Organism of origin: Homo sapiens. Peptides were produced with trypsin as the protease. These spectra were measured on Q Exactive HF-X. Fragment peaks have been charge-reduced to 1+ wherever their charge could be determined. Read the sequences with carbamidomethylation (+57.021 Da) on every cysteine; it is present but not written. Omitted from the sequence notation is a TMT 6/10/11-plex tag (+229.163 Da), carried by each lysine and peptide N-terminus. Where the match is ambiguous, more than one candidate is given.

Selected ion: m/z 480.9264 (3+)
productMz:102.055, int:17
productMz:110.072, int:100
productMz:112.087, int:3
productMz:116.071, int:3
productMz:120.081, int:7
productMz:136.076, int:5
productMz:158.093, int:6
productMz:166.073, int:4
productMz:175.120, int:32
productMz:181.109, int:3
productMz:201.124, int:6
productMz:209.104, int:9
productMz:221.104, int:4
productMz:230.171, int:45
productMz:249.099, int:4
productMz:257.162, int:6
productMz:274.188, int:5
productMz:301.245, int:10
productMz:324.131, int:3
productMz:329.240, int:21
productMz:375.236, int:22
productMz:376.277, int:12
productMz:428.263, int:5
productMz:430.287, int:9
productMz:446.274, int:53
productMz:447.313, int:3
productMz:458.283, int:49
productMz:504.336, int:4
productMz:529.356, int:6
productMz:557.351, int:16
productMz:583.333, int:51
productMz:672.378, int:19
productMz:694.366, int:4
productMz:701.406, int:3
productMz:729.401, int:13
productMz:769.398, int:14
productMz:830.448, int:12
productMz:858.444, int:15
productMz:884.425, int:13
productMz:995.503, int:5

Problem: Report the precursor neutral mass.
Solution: It comes to 1439.757 Da, via (m/z − 1.00728) × 3.

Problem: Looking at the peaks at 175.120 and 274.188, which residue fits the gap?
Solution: The spacing of 99.068 matches valine (V), whose residue mass is 99.068.

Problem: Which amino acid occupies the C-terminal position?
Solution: Arginine, i.e. R.

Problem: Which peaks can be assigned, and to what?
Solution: 175.120 y1 +R, 274.188 y2 +V, 375.236 y3 +T, 446.274 y4 +A, 583.333 y5 +H, 769.398 y7 +GE, 884.425 y8 +N[+0.9840], 329.240 b1 +V, 458.283 b2 +E, 557.351 b3 +V, 672.378 b4 +N[+0.9840], 729.401 b5 +G, 858.444 b6 +E, 995.503 b7 +H, 158.093 y1-NH3, 257.162 y2-NH3, 428.263 y4-H2O, 694.366 y6-H2O, 301.245 a1, 430.287 a2, 529.356 a3, 701.406 a5, 830.448 a6, 181.109 HA-CO internal, 201.124 TV internal, 209.104 HA internal, 324.131 GEH internal, 102.055 imm. E, 110.072 imm. H, 112.087 imm. R-NH3, 230.171 cleaved tag

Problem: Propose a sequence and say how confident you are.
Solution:
1) VEVN[+0.9840]GEHATVR (secure)

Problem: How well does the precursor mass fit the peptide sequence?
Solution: Error +0.2 ppm vs. calculated m/z 480.9263.

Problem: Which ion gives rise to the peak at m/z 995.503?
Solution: The ion b7 gives the peak at m/z 995.503; it corresponds to the first 7 residues (VEVNGEH), charge 1+.

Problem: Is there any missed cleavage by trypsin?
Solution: Count: 0.